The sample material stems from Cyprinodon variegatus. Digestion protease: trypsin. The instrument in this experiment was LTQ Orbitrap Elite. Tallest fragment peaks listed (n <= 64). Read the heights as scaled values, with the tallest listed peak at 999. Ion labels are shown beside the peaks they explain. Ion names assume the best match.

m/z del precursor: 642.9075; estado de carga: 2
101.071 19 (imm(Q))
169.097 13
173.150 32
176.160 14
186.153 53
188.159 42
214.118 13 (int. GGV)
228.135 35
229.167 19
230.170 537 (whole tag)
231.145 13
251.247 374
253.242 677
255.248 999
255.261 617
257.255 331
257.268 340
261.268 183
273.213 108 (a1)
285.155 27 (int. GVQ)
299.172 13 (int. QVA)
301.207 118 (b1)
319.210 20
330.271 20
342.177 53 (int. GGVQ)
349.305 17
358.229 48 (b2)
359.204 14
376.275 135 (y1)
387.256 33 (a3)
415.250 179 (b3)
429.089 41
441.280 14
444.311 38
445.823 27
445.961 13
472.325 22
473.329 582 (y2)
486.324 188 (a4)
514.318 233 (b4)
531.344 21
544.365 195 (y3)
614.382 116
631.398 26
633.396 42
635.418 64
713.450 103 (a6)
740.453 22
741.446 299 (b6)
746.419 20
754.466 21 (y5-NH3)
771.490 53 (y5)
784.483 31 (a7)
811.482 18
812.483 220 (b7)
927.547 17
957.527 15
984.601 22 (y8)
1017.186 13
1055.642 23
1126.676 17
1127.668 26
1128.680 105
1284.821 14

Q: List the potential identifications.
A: {"[+229.1629]-AGGVQVAPK[+229.1629]": "almost certain"}

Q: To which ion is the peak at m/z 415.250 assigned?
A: The peak at m/z 415.250 is the ion b3, which here means the first 3 residues (AGG), charge 1+.